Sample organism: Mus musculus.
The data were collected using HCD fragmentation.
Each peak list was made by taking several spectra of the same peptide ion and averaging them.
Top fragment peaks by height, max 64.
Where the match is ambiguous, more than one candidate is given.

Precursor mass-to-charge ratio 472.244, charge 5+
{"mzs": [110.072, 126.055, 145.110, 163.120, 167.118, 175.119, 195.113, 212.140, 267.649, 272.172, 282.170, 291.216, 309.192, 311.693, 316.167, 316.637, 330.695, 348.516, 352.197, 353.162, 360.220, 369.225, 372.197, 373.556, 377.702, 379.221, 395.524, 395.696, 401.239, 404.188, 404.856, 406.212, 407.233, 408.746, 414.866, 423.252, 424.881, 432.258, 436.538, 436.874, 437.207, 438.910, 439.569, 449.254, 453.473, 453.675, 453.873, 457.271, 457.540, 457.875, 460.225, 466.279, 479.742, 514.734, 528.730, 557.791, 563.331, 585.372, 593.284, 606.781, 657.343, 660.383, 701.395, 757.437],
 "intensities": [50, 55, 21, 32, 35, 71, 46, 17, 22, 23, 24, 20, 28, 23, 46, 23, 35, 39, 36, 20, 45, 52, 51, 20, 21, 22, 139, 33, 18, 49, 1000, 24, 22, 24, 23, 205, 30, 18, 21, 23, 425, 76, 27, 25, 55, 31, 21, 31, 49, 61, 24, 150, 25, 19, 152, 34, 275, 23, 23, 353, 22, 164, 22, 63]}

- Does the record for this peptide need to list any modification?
  Yes. To report: an iTRAQ 4-plex tag on the N-terminus, phosphorylation on S4 and phosphorylation on S6.

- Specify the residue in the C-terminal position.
  R, arginine.

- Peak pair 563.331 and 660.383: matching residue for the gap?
  The peaks are 97.052 apart, matching proline (P) with residue mass 97.053.

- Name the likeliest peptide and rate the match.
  {"[+144.1021]-RRRS[+79.9663]PS[+79.9663]PAPPPPPPPPPPR": 0.99}

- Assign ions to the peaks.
  175.119  y1
272.172  y2
369.225  y3
466.279  y4
563.331  y5
282.170  y5²⁺
660.383  y6
330.695  y6²⁺
757.437  y7
379.221  y7²⁺
606.781  b8²⁺
404.856  b8³⁺
437.207  b9³⁺
352.197  y3-NH3
449.254  y4-NH3
557.791  b8-H3PO4²⁺
167.118  int. PP-CO
195.113  int. PP
145.110  intact tag

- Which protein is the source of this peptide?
  Serine/arginine repetitive matrix protein 1 (Srrm1, Q52KI8), residues 569 to 587.

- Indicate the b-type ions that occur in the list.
  b8 and b9.

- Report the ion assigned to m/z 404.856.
  Peak m/z 404.856 -> b8³⁺: the first 8 residues (RRRSPSPA), charge 3+.